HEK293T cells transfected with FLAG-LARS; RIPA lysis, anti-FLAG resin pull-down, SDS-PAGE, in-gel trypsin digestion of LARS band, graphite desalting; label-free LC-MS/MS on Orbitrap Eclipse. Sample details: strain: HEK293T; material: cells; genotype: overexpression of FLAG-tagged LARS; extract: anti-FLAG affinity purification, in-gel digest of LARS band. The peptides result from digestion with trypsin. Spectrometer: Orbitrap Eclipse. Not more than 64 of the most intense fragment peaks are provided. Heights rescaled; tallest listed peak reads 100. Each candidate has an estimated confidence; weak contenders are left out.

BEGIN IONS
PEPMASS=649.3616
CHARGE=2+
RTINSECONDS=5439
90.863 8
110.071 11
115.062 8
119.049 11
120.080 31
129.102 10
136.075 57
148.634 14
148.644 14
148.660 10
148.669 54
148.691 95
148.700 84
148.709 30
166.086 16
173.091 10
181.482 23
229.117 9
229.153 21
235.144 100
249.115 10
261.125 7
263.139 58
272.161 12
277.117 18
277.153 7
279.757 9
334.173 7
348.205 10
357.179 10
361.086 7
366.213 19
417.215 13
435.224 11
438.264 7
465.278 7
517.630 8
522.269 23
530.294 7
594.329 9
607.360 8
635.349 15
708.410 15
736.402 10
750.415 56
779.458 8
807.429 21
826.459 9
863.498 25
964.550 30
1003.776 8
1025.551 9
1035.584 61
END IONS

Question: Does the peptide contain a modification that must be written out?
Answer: Negative.

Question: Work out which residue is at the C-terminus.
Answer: Leucine or isoleucine, L/I.

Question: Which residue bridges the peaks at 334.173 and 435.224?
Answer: The difference is 101.051, which corresponds to threonine (T), residue mass 101.048.

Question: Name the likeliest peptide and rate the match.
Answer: YVATLGVEVHPL
Reliability: near certain

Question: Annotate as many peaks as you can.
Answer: y2 229.153, y3 366.213, y4 465.278, y5 594.329, y7 750.415, y8 863.498, y9 964.550, y10 1035.584, b2 263.139, b3 334.173, b4 435.224, y3-H2O 348.205, b4-H2O 417.215, b5-H2O 530.294, a2 235.144, AT internal 173.091, VE internal 229.117, VAT internal 272.161, immonium H 110.071, immonium Y 136.075